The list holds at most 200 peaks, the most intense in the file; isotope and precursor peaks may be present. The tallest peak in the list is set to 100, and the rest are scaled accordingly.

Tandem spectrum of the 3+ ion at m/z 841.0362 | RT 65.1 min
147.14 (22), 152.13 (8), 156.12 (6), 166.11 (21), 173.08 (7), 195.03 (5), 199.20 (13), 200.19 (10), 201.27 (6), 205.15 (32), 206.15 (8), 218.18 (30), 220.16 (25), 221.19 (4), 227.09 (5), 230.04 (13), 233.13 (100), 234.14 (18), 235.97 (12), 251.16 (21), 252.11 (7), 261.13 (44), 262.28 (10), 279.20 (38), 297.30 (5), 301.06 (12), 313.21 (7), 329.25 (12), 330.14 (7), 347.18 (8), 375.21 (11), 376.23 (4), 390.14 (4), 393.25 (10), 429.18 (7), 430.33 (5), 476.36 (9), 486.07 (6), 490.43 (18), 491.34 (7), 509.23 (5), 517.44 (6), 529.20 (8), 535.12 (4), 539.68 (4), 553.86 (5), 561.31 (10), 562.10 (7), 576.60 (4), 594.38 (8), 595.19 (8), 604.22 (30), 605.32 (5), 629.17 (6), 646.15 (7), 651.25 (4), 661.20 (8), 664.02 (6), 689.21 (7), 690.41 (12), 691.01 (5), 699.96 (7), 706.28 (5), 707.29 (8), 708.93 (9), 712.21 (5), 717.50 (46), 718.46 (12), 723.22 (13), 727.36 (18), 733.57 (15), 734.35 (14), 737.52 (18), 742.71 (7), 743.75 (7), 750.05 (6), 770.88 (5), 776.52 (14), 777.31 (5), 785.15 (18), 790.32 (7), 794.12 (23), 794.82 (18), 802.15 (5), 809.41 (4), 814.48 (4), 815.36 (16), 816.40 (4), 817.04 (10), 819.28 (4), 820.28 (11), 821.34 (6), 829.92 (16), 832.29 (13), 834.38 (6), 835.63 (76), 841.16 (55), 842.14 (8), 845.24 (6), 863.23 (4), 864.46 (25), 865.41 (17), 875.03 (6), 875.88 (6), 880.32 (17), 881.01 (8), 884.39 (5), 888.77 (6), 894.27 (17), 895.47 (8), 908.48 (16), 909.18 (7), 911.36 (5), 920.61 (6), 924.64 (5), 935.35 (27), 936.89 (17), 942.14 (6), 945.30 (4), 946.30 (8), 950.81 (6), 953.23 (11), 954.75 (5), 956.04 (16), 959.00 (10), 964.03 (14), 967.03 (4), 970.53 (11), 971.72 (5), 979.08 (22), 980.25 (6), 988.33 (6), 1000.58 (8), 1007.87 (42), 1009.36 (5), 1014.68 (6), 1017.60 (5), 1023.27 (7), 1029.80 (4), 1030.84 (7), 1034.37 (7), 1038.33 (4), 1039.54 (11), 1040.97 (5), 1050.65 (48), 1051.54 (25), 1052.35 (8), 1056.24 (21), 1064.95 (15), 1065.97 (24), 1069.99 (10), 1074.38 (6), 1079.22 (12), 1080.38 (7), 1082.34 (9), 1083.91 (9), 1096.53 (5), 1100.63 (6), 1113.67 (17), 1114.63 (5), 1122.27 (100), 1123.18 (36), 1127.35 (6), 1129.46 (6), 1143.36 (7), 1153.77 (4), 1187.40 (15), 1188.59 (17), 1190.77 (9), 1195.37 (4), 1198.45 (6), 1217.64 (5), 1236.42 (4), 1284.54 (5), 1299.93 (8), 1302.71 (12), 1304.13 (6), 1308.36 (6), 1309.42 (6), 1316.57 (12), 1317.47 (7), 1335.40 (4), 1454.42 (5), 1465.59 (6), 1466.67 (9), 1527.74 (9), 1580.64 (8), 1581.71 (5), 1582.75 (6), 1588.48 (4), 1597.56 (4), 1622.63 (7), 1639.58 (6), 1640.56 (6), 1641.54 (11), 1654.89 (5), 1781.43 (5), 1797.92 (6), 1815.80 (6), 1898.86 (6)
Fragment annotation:
147.14 y1+ +K
218.18 y2+ +A
347.18 y3+ +E
476.36 y4+ +E
604.22 y6+ +GA
717.50 y7+ +L
935.35 y9+ +AF
1050.65 y10+ +D
1187.40 y11+ +H
594.38 y11++
1302.71 y12+ +D
1465.59 y13+ +Y
733.57 y13++
1580.64 y14+ +D
1007.87 y18++
1064.95 y19++ +D
1122.27 y20++ +N
1190.77 y21++ +H
279.20 b2+ +(ac)-VH
393.25 b3+ +N
707.29 b6+ +DAQ
329.25 y3-H2O+
261.13 b2-H2O+
375.21 b3-H2O+
561.31 b5-H2O+
1316.57 b11-H2O+
727.36 b12-H2O++
979.08 b17-H2O++
251.16 a2+
864.46 y8+ or y15++
605.32 y6+ M+1
718.46 y7+ M+1
1051.54 y10+ M+1
1317.47 b11-H2O+ M+1
1581.71 y14+ M+1
ID: (ac)-VHNDAQSFDYDHDAFLGAEEAK (75%)
Precursor neutral mass: 2520.087 Da

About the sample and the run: The study covers Homo sapiens and Mus musculus. Sample conditions: extract: in-gel tryptic digest. The proteins were cleaved with trypsin. MS/MS on Orbitrap Fusion Lumos, fragmentation by HCD. Fragment m/z values are accurate only to about 0.5.